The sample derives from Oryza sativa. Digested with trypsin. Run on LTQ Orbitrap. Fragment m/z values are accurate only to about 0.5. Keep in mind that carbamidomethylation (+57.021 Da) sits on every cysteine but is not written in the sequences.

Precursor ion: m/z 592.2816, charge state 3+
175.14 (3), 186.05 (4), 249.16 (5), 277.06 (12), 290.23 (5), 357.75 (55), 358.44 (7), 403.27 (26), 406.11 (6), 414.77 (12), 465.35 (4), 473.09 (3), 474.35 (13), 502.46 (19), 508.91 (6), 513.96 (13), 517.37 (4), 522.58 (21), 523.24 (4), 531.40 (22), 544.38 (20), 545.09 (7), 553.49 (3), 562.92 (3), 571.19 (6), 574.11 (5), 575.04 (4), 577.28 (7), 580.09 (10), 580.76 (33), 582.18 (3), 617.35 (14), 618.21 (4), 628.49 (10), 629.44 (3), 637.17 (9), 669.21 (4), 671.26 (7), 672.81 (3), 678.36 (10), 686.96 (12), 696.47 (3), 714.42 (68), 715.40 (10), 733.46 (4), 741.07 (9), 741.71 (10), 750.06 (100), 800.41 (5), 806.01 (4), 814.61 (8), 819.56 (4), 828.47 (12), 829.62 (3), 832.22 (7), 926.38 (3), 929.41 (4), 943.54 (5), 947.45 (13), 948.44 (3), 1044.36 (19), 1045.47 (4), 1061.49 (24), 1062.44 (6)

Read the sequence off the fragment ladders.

Neutral precursor mass: 1773.823 Da, from m/z 592.2816 at charge 3+.

From a start of water plus a proton (19.018), the y ions read from the C-terminal end:
y1 175.14: +156.12 = R
y2 290.23: +115.09 = D
y3 403.27: +113.04 = L/I
y4 502.46: +99.19 = V
y5 617.35: +114.89 = D
y6 714.42: +97.07 = P
y7 828.47: +114.05 = N
y8 943.54: +115.07 = D
The last y ion falls 831.29 short of MH+, which corresponds to an unread stretch

Start at 1.007 (a proton) and follow the b series from the N-terminus:
b2 277.06: +276.05 = perhaps E + F, or E + M(+15.99), or L/I + Y (order unknown)
b(n) 733.46: +456.40 = an unread stretch
b(n) 947.45: +213.99 = perhaps D + V, or L/I + T (order unknown)
b(n) 1061.49: +114.04 = N

From b 733.46, y 943.54 and the neutral mass: 98.84 = V

Result: <276.05><456.40>VDNPDVLDR, incomplete where a mass is shown. Mass does not tell L from I, so L stands for either.

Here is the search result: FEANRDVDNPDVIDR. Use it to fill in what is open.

276.05 = FE (calculated 276.111)
456.40 = ANRD (calculated 456.208)
Total: 1773.828 Da calculated, 1773.823 Da from the precursor.

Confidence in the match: 99%
Assignments: y_1+ = 175.14, y_2+ = 290.23, y_3+ = 403.27, y_4+ = 502.46, y_5+ = 617.35, y_6+ = 714.42, y_6++ = 357.75, y_7+ = 828.47, y_7++ = 414.77, y_8+ = 943.54, y_13++ = 750.06, y_14++ = 814.61, b_2+ = 277.06, b_6+ = 733.46, b_8+ = 947.45, b_8++ = 474.35, b_9+ = 1061.49, b_9++ = 531.40, b_10++ = 580.09, b_11++ = 637.17, b_12++ = 686.96, y_6-H2O+ = 696.47, y_13-H2O++ = 741.07, b_8-H2O+ = 929.41, b_11-H2O++ = 628.49, a_2+ = 249.16, y_6+ 13C = 715.40, y_7+ 13C = 829.62, b_8+ 13C = 948.44, b_9+ 13C = 1062.44